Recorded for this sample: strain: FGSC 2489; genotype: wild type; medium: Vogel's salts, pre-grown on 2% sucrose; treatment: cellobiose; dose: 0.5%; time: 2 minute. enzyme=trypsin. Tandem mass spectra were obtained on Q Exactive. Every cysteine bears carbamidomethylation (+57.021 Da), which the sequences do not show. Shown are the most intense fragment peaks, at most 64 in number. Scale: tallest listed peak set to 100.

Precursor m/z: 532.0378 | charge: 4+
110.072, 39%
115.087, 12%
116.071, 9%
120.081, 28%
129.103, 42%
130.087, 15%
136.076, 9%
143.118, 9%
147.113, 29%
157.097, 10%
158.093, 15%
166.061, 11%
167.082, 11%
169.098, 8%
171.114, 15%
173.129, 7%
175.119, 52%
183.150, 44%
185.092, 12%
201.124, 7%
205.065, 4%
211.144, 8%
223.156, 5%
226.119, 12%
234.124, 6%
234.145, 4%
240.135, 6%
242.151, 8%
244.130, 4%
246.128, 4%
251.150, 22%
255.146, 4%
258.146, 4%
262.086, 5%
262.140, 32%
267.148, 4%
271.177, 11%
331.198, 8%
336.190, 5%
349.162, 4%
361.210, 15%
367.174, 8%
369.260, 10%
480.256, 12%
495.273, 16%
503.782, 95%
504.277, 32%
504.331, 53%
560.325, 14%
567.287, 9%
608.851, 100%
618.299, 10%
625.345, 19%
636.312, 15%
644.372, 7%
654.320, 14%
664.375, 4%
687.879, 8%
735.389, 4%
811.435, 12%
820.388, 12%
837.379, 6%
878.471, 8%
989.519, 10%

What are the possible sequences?
AASHLSSPSAPLPQRPQQPR, secure, 99%

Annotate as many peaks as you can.
110.072 -> imm H, 115.087 -> a2, 157.097 -> int(SP-CO), 158.093 -> y1-NH3, 167.082 -> int(SP-H2O), 169.098 -> int(AP), 173.129 -> int(LS-CO), 175.119 -> y1, 183.150 -> int(PL-CO), 185.092 -> int(SP), 201.124 -> int(LS), 211.144 -> int(PL), 223.156 -> int(HL-CO), 226.119 -> int(PQ), 251.150 -> int(HL), 255.146 -> y2-NH3, 336.190 -> y8+++, 349.162 -> b4-H2O, 367.174 -> b4, 480.256 -> b5, 495.273 -> y8-NH3++, 503.782 -> y8++, 560.325 -> y9++, 567.287 -> b6, 608.851 -> y10++, 625.345 -> y5, 636.312 -> b7-H2O, 644.372 -> y11++, 654.320 -> b7, 687.879 -> y12++, 735.389 -> int(PQRPQQ), 820.388 -> b9-H2O, 989.519 -> y8-NH3

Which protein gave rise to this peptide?
Bromodomain protein-3 (bdp-3, V5IPQ4), residues 570 to 589.

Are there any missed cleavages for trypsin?
Count: 0.

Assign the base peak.
m/z 608.851 corresponds to y10++, i.e. the last 10 residues (PLPQRPQQPR), charge 2+.

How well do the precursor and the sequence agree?
Error in ppm: +1.5 (calculated m/z 532.0370).